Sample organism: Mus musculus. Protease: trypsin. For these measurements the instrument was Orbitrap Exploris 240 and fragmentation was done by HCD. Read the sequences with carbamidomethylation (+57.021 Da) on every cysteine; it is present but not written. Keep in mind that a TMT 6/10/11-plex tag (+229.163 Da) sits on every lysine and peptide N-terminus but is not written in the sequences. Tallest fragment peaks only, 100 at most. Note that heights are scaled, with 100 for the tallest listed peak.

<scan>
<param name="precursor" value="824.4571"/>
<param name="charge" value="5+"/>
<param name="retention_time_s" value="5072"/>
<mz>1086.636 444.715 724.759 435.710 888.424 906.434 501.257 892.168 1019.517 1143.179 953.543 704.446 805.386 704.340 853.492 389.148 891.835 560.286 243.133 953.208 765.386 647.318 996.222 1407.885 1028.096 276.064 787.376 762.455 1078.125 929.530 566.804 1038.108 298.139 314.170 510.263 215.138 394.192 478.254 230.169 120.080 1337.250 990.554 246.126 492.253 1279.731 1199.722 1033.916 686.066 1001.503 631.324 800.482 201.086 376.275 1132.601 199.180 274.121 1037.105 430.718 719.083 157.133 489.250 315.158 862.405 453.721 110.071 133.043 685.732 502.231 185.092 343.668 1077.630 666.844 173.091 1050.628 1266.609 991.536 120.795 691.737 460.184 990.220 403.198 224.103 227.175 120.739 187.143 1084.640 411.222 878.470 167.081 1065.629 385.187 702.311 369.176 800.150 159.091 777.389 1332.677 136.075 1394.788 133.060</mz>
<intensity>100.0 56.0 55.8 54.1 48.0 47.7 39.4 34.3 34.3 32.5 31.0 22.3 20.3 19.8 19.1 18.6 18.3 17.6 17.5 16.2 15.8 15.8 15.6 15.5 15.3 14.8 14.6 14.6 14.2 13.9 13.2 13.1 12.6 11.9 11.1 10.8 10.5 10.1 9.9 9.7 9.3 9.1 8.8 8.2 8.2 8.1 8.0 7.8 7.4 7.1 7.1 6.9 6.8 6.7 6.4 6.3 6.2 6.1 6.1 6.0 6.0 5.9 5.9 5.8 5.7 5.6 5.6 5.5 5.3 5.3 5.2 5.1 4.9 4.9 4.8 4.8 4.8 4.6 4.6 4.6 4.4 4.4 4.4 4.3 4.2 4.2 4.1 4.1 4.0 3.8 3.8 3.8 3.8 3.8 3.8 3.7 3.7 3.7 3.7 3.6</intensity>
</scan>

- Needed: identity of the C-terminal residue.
  Valine, i.e. V.

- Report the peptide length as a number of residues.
  Its length is 34 residues.

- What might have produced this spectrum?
  DGSASGTTLLEALDCILPPTRPTDKPLRLPLQDV - almost certain

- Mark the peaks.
  133.04: imm. C(cam), 173.09: internal-EA-CO, 187.14: internal-TL-CO, 199.18: internal-LL-CO, 201.09: internal-EA, 215.14: internal-TL, 227.18: internal-LL, 230.17: tag ion, 243.13: internal-LE, 246.13: internal-CI-CO, 274.12: internal-CI, 276.06: internal-DC, 314.17: internal-LEA, 389.15: internal-LDC, 460.18: internal-ALDC, 489.25: b3+, 502.23: internal-LDCI, 560.29: b4+, 647.32: b5+, 704.34: b6+, 704.45: y10++, 724.76: y17+++, 762.46: y18+++, 777.39: a7+, 787.38: b7-H2O+, 800.15: y19+++, 800.48: y19+++ 13C, 805.39: b7+, 853.49: y20+++, 888.42: b8-H2O+, 891.84: y21+++, 892.17: y21+++ 13C, 906.43: b8+, 929.53: y22+++, 953.21: y23+++, 953.54: y23+++ 13C, 996.22: y24+++, 1001.50: b9-H2O+, 1019.52: b9+, 1033.92: y25+++, 1038.11: y16++, 1050.63: y9+, 1077.63: y17-H2O++, 1078.13: y17-NH3++, 1086.64: y17++, 1132.60: b10+, 1143.18: y18++, 1199.72: y19++, 1279.73: y20++, 1332.68: b12+, 1337.25: y21++, 1407.89: y10+